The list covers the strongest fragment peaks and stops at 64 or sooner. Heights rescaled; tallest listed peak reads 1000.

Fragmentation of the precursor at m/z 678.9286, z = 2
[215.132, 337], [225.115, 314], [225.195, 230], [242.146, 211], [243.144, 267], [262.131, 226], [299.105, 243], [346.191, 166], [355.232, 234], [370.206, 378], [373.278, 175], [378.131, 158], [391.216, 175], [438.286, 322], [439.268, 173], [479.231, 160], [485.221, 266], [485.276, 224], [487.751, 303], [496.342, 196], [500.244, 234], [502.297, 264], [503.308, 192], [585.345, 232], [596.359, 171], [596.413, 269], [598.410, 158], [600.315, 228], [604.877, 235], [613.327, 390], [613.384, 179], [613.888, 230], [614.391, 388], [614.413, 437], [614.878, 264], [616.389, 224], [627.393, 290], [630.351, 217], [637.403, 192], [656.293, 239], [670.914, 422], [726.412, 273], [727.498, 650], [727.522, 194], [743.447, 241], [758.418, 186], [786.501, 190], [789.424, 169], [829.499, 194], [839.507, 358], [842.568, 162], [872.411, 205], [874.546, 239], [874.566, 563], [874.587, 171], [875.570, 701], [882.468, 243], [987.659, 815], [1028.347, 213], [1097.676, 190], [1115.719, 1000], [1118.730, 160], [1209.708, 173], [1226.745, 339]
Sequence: LQQLFIQLILK - 99%
Modifications: none
Theoretical neutral mass: 1355.8541 Da
Share of listed intensity explained: 37%
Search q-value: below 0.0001
From protein: Unconventional myosin-Ig (MYO1G, B0I1T2)
Residues whose order the peaks leave open: L1-Q2, Q7-L8, L10-K11
Peak labels:
mz,ion
242.15,b2
355.23,IQL internal
370.21,b3
373.28,y3
502.30,QLFI internal
613.33,b5-NH3
613.89,y10-NH3++
614.41,y5
630.35,b5
726.41,b6-NH3
727.50,y6
743.45,b6
874.57,y7
987.66,y8
1097.68,b9
1115.72,y9
1226.75,y10-NH3

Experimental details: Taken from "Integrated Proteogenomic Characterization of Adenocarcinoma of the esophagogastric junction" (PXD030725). The sample under study is from Homo sapiens. Sample conditions: material: esophagogastric junction tissue. Enzymatic digestion was performed using trypsin. The data come from autoflex.